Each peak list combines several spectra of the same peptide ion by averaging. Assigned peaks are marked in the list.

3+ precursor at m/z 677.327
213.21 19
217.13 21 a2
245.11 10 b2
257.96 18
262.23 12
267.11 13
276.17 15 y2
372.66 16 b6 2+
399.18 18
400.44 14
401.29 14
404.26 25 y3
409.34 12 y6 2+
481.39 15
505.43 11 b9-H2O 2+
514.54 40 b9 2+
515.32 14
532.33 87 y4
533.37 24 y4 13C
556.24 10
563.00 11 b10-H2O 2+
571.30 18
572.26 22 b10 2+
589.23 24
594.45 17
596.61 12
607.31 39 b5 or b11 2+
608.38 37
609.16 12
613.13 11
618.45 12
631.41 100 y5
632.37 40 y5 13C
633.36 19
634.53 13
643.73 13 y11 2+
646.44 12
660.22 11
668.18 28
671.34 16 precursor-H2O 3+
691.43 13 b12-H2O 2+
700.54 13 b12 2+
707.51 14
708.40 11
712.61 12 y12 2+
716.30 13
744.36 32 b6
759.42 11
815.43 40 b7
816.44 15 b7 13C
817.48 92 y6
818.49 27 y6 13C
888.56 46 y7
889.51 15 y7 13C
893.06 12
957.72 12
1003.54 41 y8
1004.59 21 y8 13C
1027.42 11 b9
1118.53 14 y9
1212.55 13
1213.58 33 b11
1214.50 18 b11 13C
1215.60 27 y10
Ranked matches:
1. DEDKL(+6)HAPDN(deam)AWVQQTR, 0.99
Modifications: a heavy SILAC label on L5 and deamidation on N10
Molecular formula: C80[13C]6H130N26O31
Monoisotopic mass: 2028.9597 Da
Organism: Escherichia coli
Order taken from the database: D1-E2, D3-L5, T16-R17

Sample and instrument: In terms of species, the sample is from Escherichia coli. Tandem mass spectra were obtained by HCD. Fragment tolerance: 0.5 m/z.